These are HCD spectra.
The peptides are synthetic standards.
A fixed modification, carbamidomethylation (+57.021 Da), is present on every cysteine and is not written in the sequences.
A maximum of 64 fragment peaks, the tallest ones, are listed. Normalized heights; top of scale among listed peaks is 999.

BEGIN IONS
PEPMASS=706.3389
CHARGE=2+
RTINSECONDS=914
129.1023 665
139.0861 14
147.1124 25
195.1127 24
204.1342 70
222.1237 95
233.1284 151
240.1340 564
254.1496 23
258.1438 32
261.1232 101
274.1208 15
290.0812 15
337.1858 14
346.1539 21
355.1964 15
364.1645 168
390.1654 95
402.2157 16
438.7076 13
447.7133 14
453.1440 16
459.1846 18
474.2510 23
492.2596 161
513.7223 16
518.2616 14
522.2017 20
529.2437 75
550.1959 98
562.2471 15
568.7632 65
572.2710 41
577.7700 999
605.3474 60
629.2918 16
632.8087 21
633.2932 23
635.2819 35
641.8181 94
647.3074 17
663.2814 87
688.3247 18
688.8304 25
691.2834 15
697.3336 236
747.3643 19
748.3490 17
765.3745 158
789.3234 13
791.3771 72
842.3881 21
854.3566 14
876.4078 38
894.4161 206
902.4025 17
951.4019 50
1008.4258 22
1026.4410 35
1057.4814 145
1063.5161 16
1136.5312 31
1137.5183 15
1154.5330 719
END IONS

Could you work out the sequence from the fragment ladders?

The precursor ion (m/z 706.3389, charge 2+) has a neutral mass of 1410.663 Da.

The y ions, taken from the C-terminus, build up from water plus a proton (19.018):
y1 147.1124: +128.0946 = K
y2 204.1342: +57.0218 = G
y3 364.1645: +160.0303 = C(+57.02)
y4 492.2596: +128.0951 = K
y5 605.3474: +113.0878 = L/I
y6 765.3745: +160.0271 = C(+57.02)
y7 894.4161: +129.0416 = E
y8 1057.4814: +163.0653 = Y
y9 1154.5330: +97.0516 = P
The gap from the last y ion to the whole peptide (MH+) is 257.14, which corresponds to a gap (could be E + K, or R + T, in either order)

b series, N-terminal residue first, counted from a proton (1.007):
b2 258.1438: +257.1365 = a gap (could be E + K, or R + T, in either order)
b3 355.1964: +97.0526 = P
b4 518.2616: +163.0652 = Y
b5 647.3074: +129.0458 = E

Sequence with mass gaps: {257.1365}PYECLKCGK. Each L may be isoleucine.

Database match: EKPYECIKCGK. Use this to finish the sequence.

Gap 257.1365 -> EK (257.138)
The peptide's calculated mass is 1410.664 Da.

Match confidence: very strong, 99%
Assigned peaks:
147.1124	y1
204.1342	y2
364.1645	y3
492.2596	y4
605.3474	y5
765.3745	y6
894.4161	y7
447.7133	y7++
1057.4814	y8
529.2437	y8++
1154.5330	y9
577.7700	y9++
641.8181	y10++
258.1438	b2
355.1964	b3
518.2616	b4
647.3074	b5
129.1023	y1-H2O
346.1539	y3-H2O
474.2510	y4-H2O
748.3490	y6-NH3
876.4078	y7-H2O
438.7076	y7-H2O++
1136.5312	y9-H2O
568.7632	y9-H2O++
632.8087	y10-H2O++
240.1340	b2-H2O
337.1858	b3-H2O
629.2918	b5-H2O
789.3234	b6-H2O
902.4025	b7-H2O
697.3336	p-H2O++
233.1284	int. PY-CO
261.1232	int. PY
274.1208	int. CI
290.0812	int. EC
390.1654	int. PYE
402.2157	int. CIK
453.1440	int. YEC
550.1959	int. PYEC
562.2471	int. CIKC
663.2814	int. PYECI
791.3771	int. PYECIK